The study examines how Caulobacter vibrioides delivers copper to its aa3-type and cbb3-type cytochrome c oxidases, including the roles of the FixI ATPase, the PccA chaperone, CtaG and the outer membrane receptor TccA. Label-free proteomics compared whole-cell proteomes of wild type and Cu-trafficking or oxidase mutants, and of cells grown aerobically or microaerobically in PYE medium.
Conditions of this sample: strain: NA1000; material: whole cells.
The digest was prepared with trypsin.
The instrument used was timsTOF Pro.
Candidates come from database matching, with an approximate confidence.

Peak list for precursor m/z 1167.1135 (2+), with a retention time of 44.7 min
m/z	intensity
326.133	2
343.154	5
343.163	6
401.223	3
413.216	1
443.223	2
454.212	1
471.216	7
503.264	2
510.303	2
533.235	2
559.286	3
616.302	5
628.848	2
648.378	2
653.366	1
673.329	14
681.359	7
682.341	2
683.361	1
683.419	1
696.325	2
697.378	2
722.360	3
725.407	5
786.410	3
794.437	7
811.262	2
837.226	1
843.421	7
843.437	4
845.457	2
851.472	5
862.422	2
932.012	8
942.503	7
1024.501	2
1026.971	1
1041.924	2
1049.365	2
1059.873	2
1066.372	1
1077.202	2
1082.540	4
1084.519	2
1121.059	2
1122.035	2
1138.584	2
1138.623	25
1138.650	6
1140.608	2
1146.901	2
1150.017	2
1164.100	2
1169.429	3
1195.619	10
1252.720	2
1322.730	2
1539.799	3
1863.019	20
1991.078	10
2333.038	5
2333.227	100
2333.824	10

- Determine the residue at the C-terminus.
  It is arginine (R).

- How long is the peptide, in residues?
  Residues: 24.

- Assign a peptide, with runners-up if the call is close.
    DAGVQPIIGC(cam)AIPVVGIGGGPTER - 0.99

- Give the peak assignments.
  559.286: y5
616.302: y6
673.329: y7
786.410: y8
843.437: y9
942.503: y10
1138.623: y12
1322.730: y14
1539.799: y16
1863.019: y19
932.012: y19++
1991.078: y20
343.163: b4
471.216: b5
681.359: b7
794.437: b8
851.472: b9
1082.540: b11
1195.619: b12
653.366: y14-NH3++
443.223: a5
2333.227: prec

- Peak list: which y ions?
  y5, y6, y7, y8, y9, y10, y12, y14, y16, y19 and y20.

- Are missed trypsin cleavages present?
  Count: 0.

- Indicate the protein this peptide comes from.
  DNA polymerase III subunit alpha (dnaE1, B8GWS6), residues 62 to 85.

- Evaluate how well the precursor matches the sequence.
  We calculate m/z 1167.1177, so the error is -3.6 ppm.